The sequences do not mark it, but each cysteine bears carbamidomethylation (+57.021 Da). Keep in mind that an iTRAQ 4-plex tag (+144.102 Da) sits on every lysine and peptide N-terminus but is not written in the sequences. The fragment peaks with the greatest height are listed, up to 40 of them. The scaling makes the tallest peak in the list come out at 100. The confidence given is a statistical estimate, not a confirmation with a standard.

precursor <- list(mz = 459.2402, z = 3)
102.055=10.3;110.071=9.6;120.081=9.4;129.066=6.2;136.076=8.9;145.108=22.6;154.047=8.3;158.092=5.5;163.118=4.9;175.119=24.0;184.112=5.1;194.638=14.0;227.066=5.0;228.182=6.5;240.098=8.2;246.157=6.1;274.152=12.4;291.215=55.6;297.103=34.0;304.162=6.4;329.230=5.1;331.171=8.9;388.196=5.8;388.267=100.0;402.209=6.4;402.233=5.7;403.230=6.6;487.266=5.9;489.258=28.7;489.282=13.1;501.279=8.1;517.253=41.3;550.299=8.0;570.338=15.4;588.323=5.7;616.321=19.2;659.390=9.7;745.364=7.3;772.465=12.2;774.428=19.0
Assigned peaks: imm(E) at 102.06, whole tag at 145.11, y2^2 at 194.64, a1 at 246.16, b1 at 274.15, y1 at 291.22, b2 at 331.17, y2 at 388.27, a3 at 489.26, b3 at 517.25, a4 at 588.32, b4 at 616.32, b5 at 745.36
Putative peptide: EGWVEQDPK (0.99)
Calculated mass: 1374.7023 Da
Precursor mass error: -2.6 ppm
Explained intensity: 56%
Bonds covered: 7 of 8
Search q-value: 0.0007
Order not fixed by the main ion series: Q6-D7

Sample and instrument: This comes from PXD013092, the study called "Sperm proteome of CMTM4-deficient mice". The sample was taken from Mus musculus. Sample details: material: sperm; itraq mix: Cmtm4 knockout and wild type. Enzymatic digestion was performed using trypsin. MS instrument: Q Exactive.